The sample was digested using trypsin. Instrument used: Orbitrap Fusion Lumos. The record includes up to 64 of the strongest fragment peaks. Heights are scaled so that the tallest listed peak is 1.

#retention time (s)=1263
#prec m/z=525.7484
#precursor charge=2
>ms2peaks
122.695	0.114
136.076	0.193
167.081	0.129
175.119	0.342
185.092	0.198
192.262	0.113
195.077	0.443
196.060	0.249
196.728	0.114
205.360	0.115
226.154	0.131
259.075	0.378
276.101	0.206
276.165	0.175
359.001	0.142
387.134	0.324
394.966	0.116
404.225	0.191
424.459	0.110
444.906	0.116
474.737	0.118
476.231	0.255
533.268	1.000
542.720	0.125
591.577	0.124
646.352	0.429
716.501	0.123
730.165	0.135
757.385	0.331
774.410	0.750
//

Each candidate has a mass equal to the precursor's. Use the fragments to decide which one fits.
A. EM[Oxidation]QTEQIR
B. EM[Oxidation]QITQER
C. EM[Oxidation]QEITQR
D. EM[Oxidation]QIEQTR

D. Matches among the b and y ions: 3 for A, 4 for B, 4 for C and 6 for D.

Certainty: 99%
Identified fragments:
  175.119 y1
  276.165 y2
  404.225 y3
  533.268 y4
  646.352 y5
  774.410 y6
  757.385 y6-NH3
  259.075 b2-H2O
  387.134 b3-H2O
  276.101 int M[Oxidation]Q